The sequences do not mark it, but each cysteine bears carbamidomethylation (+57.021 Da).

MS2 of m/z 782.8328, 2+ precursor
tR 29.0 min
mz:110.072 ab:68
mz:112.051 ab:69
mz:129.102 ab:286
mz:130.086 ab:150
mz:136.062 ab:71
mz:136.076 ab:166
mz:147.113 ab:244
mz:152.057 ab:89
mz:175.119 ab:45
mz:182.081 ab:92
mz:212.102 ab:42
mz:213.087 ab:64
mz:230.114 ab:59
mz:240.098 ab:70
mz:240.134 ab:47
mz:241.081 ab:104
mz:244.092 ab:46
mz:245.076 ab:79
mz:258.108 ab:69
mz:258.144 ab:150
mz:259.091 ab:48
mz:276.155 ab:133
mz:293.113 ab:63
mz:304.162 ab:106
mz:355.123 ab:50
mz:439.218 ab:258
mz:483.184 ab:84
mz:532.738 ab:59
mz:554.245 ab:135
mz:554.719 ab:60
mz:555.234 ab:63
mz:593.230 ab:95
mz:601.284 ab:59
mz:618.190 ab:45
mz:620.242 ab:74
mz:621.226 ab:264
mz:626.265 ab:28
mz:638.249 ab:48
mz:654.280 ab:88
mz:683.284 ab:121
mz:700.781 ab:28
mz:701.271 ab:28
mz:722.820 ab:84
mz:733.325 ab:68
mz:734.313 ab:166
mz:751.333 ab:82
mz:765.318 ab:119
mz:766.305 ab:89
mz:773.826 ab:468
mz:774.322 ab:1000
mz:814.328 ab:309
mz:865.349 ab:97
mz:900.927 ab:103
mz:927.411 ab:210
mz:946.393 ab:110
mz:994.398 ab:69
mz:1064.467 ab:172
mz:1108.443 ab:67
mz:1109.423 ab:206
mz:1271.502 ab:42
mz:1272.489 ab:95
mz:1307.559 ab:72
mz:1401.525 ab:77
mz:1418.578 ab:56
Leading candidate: QENEHLMEDYEK
Probability correct: 99%
Mods: none
Elemental formula: C65H97N17O26S
Protein: Alpha-actinin-4 (ACTN4, O43707)
Location: 289-300
Organism: Homo sapiens
Fragment ions: 110.07 = imm(H); 129.10 = y1-H2O; 130.09 = y1-NH3; 136.08 = imm(Y); 147.11 = y1; 230.11 = a2; 240.10 = b2-H2O; 241.08 = b2-NH3; 244.09 = int EN; 245.08 = int ED; 258.11 = b2; 258.14 = y2-H2O; 276.16 = y2; 293.11 = int YE; 355.12 = b3-NH3; 439.22 = y3; 483.18 = b4-H2O; 532.74 = y8 2+; 554.25 = y4; 554.72 = b9-H2O 2+; 620.24 = b5-H2O; 621.23 = b5-NH3; 638.25 = b5; 654.28 = y10 2+; 683.28 = y5; 700.78 = b11-H2O 2+; 701.27 = b11-NH3 2+; 733.33 = b6-H2O; 734.31 = b6-NH3; 751.33 = b6; 773.83 = p-H2O 2+; 774.32 = p-NH3 2+; 814.33 = y6; 865.35 = b7-NH3; 927.41 = y7; 994.40 = b8-NH3; 1064.47 = y8; 1108.44 = b9-H2O; 1109.42 = b9-NH3; 1271.50 = b10-H2O; 1272.49 = b10-NH3; 1307.56 = y10; 1401.53 = b11-NH3

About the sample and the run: The sample material stems from Homo sapiens. Sample details: material: peripheral blood mononuclear cell nuclear extract; treatment: none (nuclear proteome); extract: nuclear extract, FASP digest; method: label-free, SAX fractionation; fraction: SAX pH 3. The method of fragmentation was HCD.